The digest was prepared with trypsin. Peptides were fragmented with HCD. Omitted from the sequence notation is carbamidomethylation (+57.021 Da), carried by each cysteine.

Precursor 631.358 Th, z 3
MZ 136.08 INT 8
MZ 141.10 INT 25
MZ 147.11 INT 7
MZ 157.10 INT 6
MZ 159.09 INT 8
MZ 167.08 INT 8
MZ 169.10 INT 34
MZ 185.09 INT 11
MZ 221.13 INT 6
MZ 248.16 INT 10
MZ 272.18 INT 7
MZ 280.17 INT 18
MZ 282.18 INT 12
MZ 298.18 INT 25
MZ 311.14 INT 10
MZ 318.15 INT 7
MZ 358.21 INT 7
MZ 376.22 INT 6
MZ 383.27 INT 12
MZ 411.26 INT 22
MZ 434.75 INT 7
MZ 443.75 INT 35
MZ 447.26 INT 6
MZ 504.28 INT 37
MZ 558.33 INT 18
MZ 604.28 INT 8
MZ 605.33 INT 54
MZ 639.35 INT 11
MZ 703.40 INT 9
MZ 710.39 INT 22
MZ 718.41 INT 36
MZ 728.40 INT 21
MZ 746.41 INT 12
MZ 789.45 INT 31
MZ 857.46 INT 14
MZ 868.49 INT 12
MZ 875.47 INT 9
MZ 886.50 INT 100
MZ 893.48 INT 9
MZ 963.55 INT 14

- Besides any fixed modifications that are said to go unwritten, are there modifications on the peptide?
  No, nothing to report.

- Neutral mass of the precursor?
  1891.052 Da, where the mass equals 3 times (m/z − 1.00728).

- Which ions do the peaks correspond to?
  [(147.11, "y1"), (248.16, "y2"), (376.22, "y3"), (447.26, "y4"), (504.28, "y5"), (605.33, "y6"), (718.41, "y7"), (789.45, "y8"), (886.50, "y9"), (443.75, "y9++"), (185.09, "b2"), (298.18, "b3"), (411.26, "b4"), (558.33, "b5"), (746.41, "b7"), (893.48, "b8"), (358.21, "y3-H2O"), (868.49, "y9-H2O"), (434.75, "y9-H2O++"), (167.08, "b2-H2O"), (280.17, "b3-H2O"), (728.40, "b7-H2O"), (875.47, "b8-H2O"), (157.10, "a2"), (383.27, "a4"), (141.10, "int PA-CO"), (169.10, "int PA"), (282.18, "int LPA")]

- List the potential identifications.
  1. PSLIFSTFLPALTGAQTK - 99%

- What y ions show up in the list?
  y1, y2, y3, y4, y5, y6, y7, y8 and y9.

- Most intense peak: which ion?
  The identity of the m/z 886.50 peak is y9: the last 9 residues (PALTGAQTK), charge 1+.